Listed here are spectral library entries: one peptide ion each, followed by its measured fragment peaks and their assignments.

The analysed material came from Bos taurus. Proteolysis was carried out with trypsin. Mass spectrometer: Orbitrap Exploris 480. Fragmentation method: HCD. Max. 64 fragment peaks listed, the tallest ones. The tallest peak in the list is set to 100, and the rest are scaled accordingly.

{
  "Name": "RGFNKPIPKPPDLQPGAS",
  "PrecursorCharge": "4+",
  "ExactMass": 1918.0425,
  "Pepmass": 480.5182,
  "data": {"110.071": 21,"120.081": [22, "imm(F)"],"127.086": 18,"129.102": 100,"136.076": 18,"155.081": 68,"159.076": [23, "y2-H2O"],"177.087": [31, "y2"],"183.149": 60,"198.123": 14,"200.139": 16,"201.123": 12,"211.144": 19,"216.113": 12,"226.118": [57, "int(PGA)"],"226.155": 22,"239.114": 11,"293.658": [34, "b5-NH3++"],"310.139": [44, "int(PPD)"],"313.150": [20, "y4-H2O"],"326.170": [12, "int(PDL)"],"331.161": [18, "y4"],"333.203": [13, "a3"],"336.700": 11,"350.698": [38, "b6++"],"361.198": [16, "b3"],"367.199": 12,"368.156": 19,"393.242": 73,"407.240": [70, "b7++"],"423.223": [11, "int(PPDL)"],"440.250": 19,"449.922": [30, "b12+++"],"453.246": 11,"475.241": [33, "b4"],"478.285": 19,"487.617": [33, "b13+++"],"492.267": 21,"493.293": 59,"519.813": [11, "b9++"],"524.628": 20,"530.303": [24, "b14+++"],"551.282": [42, "int(PPDLQ)"],"575.329": 47,"586.309": [12, "b5-NH3"],"600.335": 12,"603.336": [88, "b5"],"648.376": [12, "int(PKPPDL)"],"665.391": 25,"674.380": [27, "b12++"],"707.374": 11,"716.409": 40,"729.896": 58,"730.918": [46, "b13++"],"739.432": 13,"776.431": 41,"785.477": [32, "a7"],"786.448": 11,"786.941": 19,"794.951": [58, "b14++"],"813.473": [48, "b7"],"927.556": 11,"930.504": 12,"1038.618": [20, "b9"]}
}
Assignment confidence: 99%